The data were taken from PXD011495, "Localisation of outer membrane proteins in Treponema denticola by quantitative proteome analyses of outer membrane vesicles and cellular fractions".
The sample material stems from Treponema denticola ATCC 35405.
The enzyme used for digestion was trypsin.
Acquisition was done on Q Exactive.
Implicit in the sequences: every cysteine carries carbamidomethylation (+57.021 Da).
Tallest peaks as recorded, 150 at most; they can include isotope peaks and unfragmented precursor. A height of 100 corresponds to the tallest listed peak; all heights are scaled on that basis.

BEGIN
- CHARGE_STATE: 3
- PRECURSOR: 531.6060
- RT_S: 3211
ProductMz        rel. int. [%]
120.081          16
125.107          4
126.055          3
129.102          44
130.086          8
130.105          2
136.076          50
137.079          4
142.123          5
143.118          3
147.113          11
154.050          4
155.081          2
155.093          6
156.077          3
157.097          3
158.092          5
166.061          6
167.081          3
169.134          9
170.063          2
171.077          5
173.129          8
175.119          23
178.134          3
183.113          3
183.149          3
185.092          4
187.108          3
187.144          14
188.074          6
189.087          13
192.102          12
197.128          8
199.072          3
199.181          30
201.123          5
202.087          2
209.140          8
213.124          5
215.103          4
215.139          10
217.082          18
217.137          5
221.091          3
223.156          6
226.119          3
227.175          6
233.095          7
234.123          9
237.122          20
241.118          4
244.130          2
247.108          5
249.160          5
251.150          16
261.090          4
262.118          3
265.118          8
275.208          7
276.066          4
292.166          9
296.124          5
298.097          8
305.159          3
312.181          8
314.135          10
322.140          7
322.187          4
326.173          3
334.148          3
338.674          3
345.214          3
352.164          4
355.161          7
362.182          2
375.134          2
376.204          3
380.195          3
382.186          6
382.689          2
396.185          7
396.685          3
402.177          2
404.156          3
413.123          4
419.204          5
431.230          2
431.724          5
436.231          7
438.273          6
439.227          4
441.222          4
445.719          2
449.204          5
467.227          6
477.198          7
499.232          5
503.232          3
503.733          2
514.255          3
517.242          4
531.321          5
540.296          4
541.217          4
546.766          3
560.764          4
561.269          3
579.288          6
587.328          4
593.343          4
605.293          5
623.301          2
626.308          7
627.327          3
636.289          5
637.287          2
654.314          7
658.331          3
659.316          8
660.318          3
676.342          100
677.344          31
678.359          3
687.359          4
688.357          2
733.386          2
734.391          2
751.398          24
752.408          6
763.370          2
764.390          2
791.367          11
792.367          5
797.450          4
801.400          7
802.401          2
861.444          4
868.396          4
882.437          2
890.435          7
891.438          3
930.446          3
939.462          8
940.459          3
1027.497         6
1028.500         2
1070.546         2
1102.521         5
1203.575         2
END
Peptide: LLYTYGMPSEYKK
ID confidence: near certain
Elemental formula: C75H113N15O21S
Theoretical neutral mass: 1591.7956 Da
Mass error: +0.3 ppm
Intensity explained: 22%
Source protein: Uncharacterized protein (TDE_2565, Q73K00)
Residues: 178-190
Precursor neutral mass: 1591.796 Da
Fragment assignments: 129.102 is y1-H2O, 130.086 is y1-NH3, 130.105 is y1-H2O 13C, 136.076 is immonium Y, 137.079 is immonium Y 13C, 147.113 is y1, 199.181 is a2, 227.175 is b2, 275.208 is y2, 376.204 is y6++, 438.273 is y3, 733.386 is y6-H2O, 734.391 is y6-H2O 13C, 751.398 is y6, 752.408 is y6 13C, 882.437 is y7, 939.462 is b8, 940.459 is b8 13C, 1102.521 is y9, 1203.575 is y10